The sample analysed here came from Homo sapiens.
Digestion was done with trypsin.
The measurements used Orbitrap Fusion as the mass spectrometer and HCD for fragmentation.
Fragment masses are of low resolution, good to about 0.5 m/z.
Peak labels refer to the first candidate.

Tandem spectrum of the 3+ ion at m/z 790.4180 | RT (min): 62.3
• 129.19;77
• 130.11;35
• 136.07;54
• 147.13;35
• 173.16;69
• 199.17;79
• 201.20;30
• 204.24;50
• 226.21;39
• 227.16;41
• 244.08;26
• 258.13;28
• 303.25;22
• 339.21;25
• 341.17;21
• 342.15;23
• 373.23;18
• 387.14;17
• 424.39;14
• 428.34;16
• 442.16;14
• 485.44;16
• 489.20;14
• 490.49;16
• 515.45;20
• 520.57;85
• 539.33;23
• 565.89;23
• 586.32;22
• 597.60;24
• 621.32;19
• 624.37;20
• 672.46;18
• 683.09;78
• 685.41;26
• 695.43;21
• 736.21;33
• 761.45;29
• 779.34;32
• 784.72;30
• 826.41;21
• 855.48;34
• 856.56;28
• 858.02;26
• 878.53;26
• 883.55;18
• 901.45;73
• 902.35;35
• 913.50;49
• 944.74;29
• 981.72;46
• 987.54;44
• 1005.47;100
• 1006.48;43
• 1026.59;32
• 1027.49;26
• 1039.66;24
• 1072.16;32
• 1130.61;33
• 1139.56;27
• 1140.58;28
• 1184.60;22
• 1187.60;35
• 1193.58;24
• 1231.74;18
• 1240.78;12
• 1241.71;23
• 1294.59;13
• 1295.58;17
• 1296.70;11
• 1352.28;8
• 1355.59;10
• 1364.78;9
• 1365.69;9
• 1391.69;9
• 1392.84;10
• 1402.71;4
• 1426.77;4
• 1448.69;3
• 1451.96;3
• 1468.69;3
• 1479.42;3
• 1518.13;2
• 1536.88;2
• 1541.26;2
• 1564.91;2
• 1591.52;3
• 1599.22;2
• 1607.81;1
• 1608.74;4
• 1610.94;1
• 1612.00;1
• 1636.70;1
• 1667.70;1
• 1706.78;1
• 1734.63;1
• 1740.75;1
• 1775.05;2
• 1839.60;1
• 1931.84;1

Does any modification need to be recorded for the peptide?
No.

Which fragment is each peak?
129.19 is y1-H2O, 136.07 is imm(Y), 147.13 is y1, 199.17 is a2, 204.24 is y2, 227.16 is b2, 303.25 is y3, 341.17 is b3, 515.45 is b13^3, 624.37 is y6, 672.46 is b11^2, 683.09 is y13^2, 695.43 is y7, 761.45 is b6, 784.72 is parent-H2O^3, 826.41 is y8, 913.50 is y9, 987.54 is b8-H2O, 1005.47 is b8, 1006.48 is b8+i, 1026.59 is y10, 1027.49 is y10+i, 1072.16 is y19^2, 1139.56 is y11, 1364.78 is y13, 1365.69 is y13+i, 1608.74 is y15

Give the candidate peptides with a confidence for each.
LINEYKEDPKLLSMAYSAVGK
Posterior probability: 0.99